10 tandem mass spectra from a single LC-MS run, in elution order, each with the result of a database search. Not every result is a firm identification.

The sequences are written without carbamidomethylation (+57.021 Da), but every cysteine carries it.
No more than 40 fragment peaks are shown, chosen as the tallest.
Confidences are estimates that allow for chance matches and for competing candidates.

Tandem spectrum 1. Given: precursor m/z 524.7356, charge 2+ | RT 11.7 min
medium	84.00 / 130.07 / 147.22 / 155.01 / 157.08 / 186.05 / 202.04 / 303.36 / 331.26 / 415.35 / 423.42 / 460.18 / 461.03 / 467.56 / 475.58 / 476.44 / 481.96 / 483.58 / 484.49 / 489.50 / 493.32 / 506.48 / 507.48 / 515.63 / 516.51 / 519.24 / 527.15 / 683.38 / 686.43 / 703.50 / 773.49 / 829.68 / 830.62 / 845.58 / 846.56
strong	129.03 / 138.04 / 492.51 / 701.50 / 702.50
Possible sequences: {"QMAEESPEK": "30%", "another sequence or form": "70%"}
Identified fragments:
- 147.22: y1
- 331.26: b3
- 773.49: b7
- 129.03: y1-18
- 303.36: a3
- 460.18: b4 or y4
- 515.63: p-18^2+

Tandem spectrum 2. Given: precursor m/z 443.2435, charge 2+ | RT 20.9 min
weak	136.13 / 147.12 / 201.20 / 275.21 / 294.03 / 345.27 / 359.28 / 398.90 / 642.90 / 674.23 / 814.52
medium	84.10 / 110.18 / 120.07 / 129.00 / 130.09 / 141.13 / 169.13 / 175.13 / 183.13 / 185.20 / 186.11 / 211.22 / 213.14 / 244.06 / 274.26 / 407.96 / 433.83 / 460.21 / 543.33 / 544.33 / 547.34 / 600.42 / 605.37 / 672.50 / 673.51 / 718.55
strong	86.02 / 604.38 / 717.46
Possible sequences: {"APLGSGLDR": "90%"}
Modified residues: none
Theoretical neutral mass: 884.4716 Da
Bond coverage: 6 of 8
Protein: Endonuclease IV APN (TGME49_288680, S8EZS4)
Identified fragments:
- 175.13: y1
- 460.21: y4
- 547.34: y5
- 274.26: y5^2+
- 604.38: y6
- 717.46: y7
- 359.28: y7^2+
- 814.52: y8
- 407.96: y8^2+
- 169.13: b2
- 141.13: a2
- 86.02: L/I immonium
- 605.37: y6 13C
- 718.55: y7 13C

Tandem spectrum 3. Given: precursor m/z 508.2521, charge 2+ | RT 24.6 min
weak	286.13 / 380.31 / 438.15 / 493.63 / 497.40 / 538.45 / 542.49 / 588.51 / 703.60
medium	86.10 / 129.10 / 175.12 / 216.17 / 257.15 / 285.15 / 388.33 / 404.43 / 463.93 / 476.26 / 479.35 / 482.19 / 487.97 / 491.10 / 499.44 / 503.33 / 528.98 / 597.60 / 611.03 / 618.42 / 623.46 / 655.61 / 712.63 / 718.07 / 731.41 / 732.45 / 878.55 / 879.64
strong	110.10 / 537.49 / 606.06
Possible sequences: {"HFLDDVNR": "95%"}
Modified residues: none
Theoretical neutral mass: 1014.4883 Da
Bond coverage: 6 of 7
Protein: Transmembrane protein (TGME49_229680, A0A125YY99)
Identified fragments:
- 175.12: y1
- 388.33: y3
- 503.33: y4
- 618.42: y5
- 731.41: y6
- 878.55: y7
- 285.15: b2
- 380.31: b3-18
- 257.15: a2
- 499.44: p-18^2+
- 86.10: L/I immonium
- 732.45: y6 13C
- 879.64: y7 13C

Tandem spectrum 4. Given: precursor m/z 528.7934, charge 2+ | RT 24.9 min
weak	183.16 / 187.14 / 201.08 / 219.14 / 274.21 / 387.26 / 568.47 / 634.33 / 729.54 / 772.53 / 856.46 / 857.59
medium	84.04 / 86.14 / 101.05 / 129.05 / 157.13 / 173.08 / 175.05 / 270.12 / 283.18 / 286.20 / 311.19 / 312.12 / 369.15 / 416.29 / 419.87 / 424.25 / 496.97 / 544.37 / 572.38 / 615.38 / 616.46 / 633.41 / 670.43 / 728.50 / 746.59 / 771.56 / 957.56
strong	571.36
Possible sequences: {"EAQLAQLQR": "99%"}
Modified residues: none
Theoretical neutral mass: 1055.5724 Da
Bond coverage: 6 of 8
Protein: Uncharacterized protein (TGME49_254570, S8GSZ6)
Identified fragments:
- 175.05: y1
- 416.29: y3
- 544.37: y4
- 615.38: y5
- 728.50: y6
- 856.46: y7
- 201.08: b2
- 157.13: y1-18
- 286.20: y2-17
- 183.16: b2-18
- 311.19: b3-18
- 424.25: b4-18
- 173.08: a2
- 86.14: L/I immonium
- 616.46: y5 13C
- 729.54: y6 13C

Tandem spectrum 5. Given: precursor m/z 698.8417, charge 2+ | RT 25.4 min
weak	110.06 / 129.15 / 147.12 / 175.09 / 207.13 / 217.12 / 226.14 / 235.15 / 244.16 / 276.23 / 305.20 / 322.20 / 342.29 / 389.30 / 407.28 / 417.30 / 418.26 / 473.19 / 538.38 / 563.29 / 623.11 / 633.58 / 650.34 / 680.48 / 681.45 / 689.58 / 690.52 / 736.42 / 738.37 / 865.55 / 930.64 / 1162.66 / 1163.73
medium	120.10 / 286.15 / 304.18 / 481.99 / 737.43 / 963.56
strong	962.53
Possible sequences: {"FSSLPQSSSAETR": "98%"}
Modified residues: none
Theoretical neutral mass: 1395.6630 Da
Bond coverage: 9 of 12
Protein: Uncharacterized protein (TGME49_251590, S8GA80)
Identified fragments:
- 175.09: y1
- 276.23: y2
- 563.29: y5
- 650.34: y6
- 737.43: y7
- 865.55: y8
- 962.53: y9
- 481.99: y9^2+
- 538.38: y10^2+
- 1162.66: y11
- 235.15: b2
- 322.20: b3
- 217.12: b2-18
- 304.18: b3-18
- 417.30: b4-18
- 207.13: a2
- 407.28: a4
- 738.37: y7 13C
- 963.56: y9 13C
- 1163.73: y11 13C

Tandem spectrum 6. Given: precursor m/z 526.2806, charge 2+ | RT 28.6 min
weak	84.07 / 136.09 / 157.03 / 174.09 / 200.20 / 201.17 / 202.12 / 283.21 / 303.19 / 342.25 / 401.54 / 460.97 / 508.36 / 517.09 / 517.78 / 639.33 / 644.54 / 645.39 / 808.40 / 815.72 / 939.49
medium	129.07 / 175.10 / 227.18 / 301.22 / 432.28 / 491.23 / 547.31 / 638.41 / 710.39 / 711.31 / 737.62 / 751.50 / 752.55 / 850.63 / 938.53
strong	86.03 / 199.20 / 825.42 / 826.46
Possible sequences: {"NSVLFTQSR": "90%"}
Modified residues: none
Theoretical neutral mass: 1050.5458 Da
Bond coverage: 5 of 8
Protein: Uncharacterized protein (TGME49_265180, A0A125YTR6)
Identified fragments:
- 175.10: y1
- 491.23: y4
- 638.41: y5
- 751.50: y6
- 850.63: y7
- 202.12: b2
- 301.22: b3
- 283.21: b3-18
- 644.54: b6-18
- 174.09: a2
- 86.03: L/I immonium
- 639.33: y5 13C
- 752.55: y6 13C

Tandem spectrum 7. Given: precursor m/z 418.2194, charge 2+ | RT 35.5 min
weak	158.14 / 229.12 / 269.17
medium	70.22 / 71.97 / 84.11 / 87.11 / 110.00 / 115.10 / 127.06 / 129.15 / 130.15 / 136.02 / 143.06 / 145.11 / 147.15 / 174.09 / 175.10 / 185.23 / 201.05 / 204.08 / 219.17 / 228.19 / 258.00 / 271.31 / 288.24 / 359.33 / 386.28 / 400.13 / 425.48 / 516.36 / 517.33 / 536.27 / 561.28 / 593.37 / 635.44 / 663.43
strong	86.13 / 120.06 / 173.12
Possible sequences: unknown

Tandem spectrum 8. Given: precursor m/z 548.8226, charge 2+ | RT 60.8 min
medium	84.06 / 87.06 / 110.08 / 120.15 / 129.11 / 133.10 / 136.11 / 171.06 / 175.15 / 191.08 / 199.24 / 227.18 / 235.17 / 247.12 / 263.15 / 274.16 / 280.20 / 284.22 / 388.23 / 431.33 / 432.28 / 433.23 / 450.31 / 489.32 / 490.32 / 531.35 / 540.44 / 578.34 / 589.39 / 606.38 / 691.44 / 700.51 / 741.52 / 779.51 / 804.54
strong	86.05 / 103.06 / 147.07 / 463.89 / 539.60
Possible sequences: no confident match

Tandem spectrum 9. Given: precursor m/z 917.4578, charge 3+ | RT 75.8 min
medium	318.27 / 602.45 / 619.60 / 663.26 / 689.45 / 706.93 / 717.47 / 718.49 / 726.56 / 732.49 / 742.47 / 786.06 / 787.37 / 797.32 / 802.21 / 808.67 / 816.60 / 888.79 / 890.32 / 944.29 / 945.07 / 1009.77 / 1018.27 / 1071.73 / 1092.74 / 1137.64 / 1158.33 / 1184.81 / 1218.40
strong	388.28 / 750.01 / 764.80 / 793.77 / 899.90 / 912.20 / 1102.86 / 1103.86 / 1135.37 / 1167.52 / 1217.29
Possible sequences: unidentified

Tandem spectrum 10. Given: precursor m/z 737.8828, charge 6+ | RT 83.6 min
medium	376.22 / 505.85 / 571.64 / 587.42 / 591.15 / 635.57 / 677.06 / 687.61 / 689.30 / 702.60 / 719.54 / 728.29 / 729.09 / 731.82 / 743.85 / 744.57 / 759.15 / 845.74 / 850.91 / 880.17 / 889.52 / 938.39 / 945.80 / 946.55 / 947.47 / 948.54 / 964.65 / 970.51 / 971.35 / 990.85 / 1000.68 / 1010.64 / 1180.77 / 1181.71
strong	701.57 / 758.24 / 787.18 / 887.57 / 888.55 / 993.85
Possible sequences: {"RYDRPVPQEPYIPYDPNALRETGLQTTAPLVSVEHFPR": "80%", "another sequence or form": "20%"}
Identified fragments:
- 970.51: y8
- 677.06: y12^2+
- 591.15: b4
- 787.18: b6
- 571.64: b9^2+
- 701.57: b11^2+
- 758.24: b12^2+
- 945.80: b15^2+
- 993.85: b16^2+
- 971.35: y8 13C

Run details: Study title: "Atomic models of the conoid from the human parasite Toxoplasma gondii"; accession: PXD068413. This one is from Toxoplasma gondii. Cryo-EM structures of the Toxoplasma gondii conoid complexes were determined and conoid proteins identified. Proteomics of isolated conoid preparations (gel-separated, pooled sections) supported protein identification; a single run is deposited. The proteins underwent trypsin digestion. For these measurements the instrument was Orbitrap Eclipse. Low-resolution MS/MS; allow 0.5 m/z on fragment masses.